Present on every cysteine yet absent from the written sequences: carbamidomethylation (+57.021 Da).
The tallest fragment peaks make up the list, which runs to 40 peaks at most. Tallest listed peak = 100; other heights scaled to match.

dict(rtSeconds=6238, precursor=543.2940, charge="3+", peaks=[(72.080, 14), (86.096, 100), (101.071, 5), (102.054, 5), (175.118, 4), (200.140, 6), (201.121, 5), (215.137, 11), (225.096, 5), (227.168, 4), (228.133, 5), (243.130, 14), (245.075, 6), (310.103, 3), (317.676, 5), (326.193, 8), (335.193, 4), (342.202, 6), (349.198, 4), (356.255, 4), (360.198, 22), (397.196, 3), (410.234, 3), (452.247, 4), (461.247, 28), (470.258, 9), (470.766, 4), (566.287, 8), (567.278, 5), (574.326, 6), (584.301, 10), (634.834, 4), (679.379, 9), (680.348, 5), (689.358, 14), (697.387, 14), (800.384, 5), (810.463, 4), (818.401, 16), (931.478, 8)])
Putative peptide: EIVQNILEDLTGQR
Confidence in the match: 60%
Other contenders: ELVQNILEDLTGQR, probability 35%
The sequence fits with Ile and with Leu.
Interpreted peaks (top candidate): 72.080 Imm-V | 86.096 Imm-L/I | 101.071 Imm-Q | 102.054 a1 | 175.118 y1 | 200.140 VQ-CO internal | 215.137 a2 | 228.133 VQ internal | 243.130 b2 | 245.075 ED internal | 342.202 b3 | 360.198 y3 | 452.247 b4-H2O | 461.247 y4 | 470.258 b4 | 566.287 b5-H2O | 567.278 b5-NH3 | 574.326 y5 | 584.301 b5 | 634.834 y11-H2O++ | 679.379 b6-H2O | 680.348 b6-NH3 | 689.358 y6 | 697.387 b6 | 800.384 y7-H2O | 810.463 b7 | 818.401 y7 | 931.478 y8

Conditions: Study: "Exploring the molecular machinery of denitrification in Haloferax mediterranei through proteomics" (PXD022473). The sample derives from Haloferax mediterranei ATCC 33500. Sample conditions: strain: R-4 (ATCC 33500); material: membrane fraction (detergent micelles); genotype: wild type; treatment: anaerobic with 50 mM nitrate (denitrifying); time: 6 days anaerobic incubation; medium: 20% salt water with 0.5% yeast extract; extract: Triton X-100 solubilised membrane proteins; method: reversed-phase peptide LC, positive ESI QTOF, Auto MS/MS. Proteolytic enzyme: trypsin. Fragmentation technique: CID.